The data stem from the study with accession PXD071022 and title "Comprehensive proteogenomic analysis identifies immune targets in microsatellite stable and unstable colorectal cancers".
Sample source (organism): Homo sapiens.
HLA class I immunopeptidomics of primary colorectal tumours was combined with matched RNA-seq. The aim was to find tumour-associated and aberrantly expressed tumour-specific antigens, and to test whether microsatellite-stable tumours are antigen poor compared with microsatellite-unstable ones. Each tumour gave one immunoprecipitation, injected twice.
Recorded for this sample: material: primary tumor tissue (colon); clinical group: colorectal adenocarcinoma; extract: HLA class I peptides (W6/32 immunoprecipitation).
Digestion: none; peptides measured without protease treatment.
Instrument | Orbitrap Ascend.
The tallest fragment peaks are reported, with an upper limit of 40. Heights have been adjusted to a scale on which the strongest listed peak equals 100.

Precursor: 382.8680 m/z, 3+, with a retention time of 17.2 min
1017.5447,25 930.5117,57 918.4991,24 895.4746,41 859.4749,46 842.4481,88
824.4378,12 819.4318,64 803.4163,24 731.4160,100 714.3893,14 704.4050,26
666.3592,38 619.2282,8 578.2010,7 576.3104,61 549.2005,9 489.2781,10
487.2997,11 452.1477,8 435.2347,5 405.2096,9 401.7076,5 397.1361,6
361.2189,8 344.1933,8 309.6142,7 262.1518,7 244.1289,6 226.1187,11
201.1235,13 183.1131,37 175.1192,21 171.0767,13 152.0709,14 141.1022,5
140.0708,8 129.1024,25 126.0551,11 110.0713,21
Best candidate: ESAQGLRTER
How sure: very strong
PTMs: none; Chemical formula: C45H79N17O18; Mass error: +2.8 ppm; Explained intensity: 39%; Cleavages seen: 6 of 9; Precursor neutral mass: 1145.582 Da
What each peak is:
175.1192 y(1)
405.2096 y(3)
731.4160 y(6)
859.4749 y(7)
930.5117 y(8)
1017.5447 y(9)
714.3893 y(6)-NH3
842.4481 y(7)-NH3
Apparently also in the isolation window: EVVDKSQVSR, 3+, precursor 382.88. Ions: y(2) 262.1518, y(3) 361.2189, y(4) 489.2781, y(5) 576.3104, y(6) 704.4050, y(7) 819.4318, y(8) 918.4991